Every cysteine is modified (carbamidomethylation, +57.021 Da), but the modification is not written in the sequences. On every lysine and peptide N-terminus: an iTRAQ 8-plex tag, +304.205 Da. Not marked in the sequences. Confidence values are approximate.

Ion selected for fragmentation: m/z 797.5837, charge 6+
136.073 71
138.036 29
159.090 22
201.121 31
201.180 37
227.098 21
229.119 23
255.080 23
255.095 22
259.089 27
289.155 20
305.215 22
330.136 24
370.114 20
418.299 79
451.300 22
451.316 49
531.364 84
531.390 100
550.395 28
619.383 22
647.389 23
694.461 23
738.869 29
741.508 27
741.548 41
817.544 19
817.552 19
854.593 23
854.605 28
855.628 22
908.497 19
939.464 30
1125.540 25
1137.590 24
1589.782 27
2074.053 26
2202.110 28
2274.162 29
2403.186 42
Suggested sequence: LIPILLSNMAYADDDESLVEAEEEGSQPDRDQDLKPR
ID confidence: fairly high, 90%
Modifications: only the fixed ones
Chemical formula: C191[13C]14H331N53[15N]2O73S
Monoisotopic mass: 4779.4010 Da
Precursor error: +12.0 ppm
Neutral mass: 4779.459 Da
Order not fixed by the main ion series: P3-I4, L6-V19, A21-E22, G25-D33, L34-R37
Peaks accounted for: y(4) = 817.552, y(13) 2+ = 908.497, y(15) +EE = 2074.053, y(17) +AE = 2274.162, y(18) +E = 2403.186, b(1) +L = 418.299, b(2) +I = 531.390, b(4) +PI = 741.508, b(5) +L = 854.605, Imm-Y = 136.073, cleaved tag = 305.215

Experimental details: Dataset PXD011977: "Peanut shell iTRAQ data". Species: Arachis hypogaea. The sample: run type: fraction series; material: shell; extract: high-pH reversed-phase peptide fraction; itraq channels: mixed treatment conditions. The digesting enzyme was trypsin. Instrument of acquisition: TripleTOF 5600.